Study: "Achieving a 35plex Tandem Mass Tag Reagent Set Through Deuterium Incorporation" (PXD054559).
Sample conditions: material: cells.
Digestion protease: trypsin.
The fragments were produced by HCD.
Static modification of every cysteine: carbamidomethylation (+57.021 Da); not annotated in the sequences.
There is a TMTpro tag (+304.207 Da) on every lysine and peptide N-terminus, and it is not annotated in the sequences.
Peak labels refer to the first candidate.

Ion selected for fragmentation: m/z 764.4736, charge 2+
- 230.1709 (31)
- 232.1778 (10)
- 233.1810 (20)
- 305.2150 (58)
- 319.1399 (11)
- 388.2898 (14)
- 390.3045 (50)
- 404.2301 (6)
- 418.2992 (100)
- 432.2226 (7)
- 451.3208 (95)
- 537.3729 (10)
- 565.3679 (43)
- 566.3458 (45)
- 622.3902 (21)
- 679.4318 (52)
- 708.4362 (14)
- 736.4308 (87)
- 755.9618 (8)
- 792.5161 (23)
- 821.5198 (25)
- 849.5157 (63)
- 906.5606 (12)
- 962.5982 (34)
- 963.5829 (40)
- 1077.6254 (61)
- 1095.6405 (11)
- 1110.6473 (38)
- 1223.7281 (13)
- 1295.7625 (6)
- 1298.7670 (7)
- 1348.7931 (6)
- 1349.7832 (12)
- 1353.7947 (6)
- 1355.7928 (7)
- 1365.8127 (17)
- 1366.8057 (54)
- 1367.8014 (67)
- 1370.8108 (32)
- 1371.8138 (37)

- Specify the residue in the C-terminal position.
  Lysine [K].

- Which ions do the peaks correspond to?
  451.3208 [y1], 566.3458 [y2], 679.4318 [y3], 792.5161 [y4], 906.5606 [y5], 963.5829 [y6], 1110.6473 [y7], 418.2992 [b1], 565.3679 [b2], 622.3902 [b3], 736.4308 [b4], 849.5157 [b5], 962.5982 [b6], 1077.6254 [b7], 390.3045 [a1], 537.3729 [a2], 708.4362 [a4], 821.5198 [a5], 755.9618 [precursor-NH3²⁺], 319.1399 [internal FGN], 432.2226 [internal FGNI], 305.2150 [whole tag]

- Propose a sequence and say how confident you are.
    LFGNILDK (firm, 99%)

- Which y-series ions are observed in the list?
  y1, y2, y3, y4, y5, y6 and y7.

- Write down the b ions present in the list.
  b1, b2, b3, b4, b5, b6 and b7.

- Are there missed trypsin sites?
  No.

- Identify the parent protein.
  DNA (cytosine-5)-methyltransferase 1 (DNMT1, P26358), residues 1565 to 1572.